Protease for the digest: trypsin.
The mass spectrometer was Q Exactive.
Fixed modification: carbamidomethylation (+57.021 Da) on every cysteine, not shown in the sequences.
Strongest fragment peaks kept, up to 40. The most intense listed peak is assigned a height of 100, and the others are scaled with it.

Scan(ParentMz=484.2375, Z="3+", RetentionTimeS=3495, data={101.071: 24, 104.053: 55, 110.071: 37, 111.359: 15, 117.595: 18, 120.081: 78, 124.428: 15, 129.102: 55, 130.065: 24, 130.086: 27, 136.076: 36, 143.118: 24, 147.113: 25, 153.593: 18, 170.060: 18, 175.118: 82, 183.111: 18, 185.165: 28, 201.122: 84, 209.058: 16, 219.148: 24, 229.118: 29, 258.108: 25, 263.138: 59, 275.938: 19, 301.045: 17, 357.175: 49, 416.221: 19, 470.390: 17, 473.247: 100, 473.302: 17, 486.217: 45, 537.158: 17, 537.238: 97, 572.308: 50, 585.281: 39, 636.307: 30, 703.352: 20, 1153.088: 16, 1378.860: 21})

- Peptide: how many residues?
  Peptide length = 13 residues.

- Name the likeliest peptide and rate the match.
  1. DIQEVVMVGGM[Oxidation]TR, 0.99

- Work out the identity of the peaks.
  101.071 imm(Q) | 104.053 imm(M) | 175.118 y1 | 201.122 a2 | 229.118 b2 | 357.175 b3 | 416.221 y4-CH4SO | 486.217 b4 | 537.238 y5 | 572.308 y6-CH4SO | 585.281 b5 | 636.307 y6 | 703.352 y7-CH4SO

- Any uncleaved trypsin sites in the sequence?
  No.